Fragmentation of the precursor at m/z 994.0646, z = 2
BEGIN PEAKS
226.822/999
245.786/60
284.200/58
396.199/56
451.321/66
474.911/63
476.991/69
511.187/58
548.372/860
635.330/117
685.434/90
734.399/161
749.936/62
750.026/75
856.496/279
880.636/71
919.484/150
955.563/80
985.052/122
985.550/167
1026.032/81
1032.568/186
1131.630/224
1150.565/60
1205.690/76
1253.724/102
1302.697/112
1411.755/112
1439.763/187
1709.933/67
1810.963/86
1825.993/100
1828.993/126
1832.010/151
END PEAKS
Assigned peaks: 451.321: y_1+, 548.372: y_2+, 635.330: b_4+, 685.434: y_3+, 734.399: b_5+, 856.496: y_5+, 919.484: b_7+, 955.563: y_6+, 985.052: p-H2O++, 985.550: p-NH3++, 1032.568: b_8+, 1131.630: b_9+, 1253.724: y_9+, 1302.697: b_11+, 1411.755: a_12+, 1439.763: b_12+
ID: [+304.2071]-GGSEVGQLVGNHPK[+304.2071] - 99%
Molecular formula: C74[13C]14H145N21[15N]4O26; Monoisotopic mass: 1986.1144 Da; Bonds covered: 8 of 13; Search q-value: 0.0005; Neutral mass: 1986.115 Da; Stretches of unproven order: G1-E4, G6-Q7, G10-N11

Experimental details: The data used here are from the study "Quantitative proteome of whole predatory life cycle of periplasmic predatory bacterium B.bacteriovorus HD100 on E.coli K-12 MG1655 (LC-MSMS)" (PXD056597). The sample was obtained from Bdellovibrio bacteriovorus HD100. Recorded for this sample: strain: HD100 and K-12 MG1655; material: cell pellet; genotype: wild type; medium: Ca/HEPES buffer. Protein digestion was performed with trypsin. Instrument for these spectra: Orbitrap Fusion Lumos.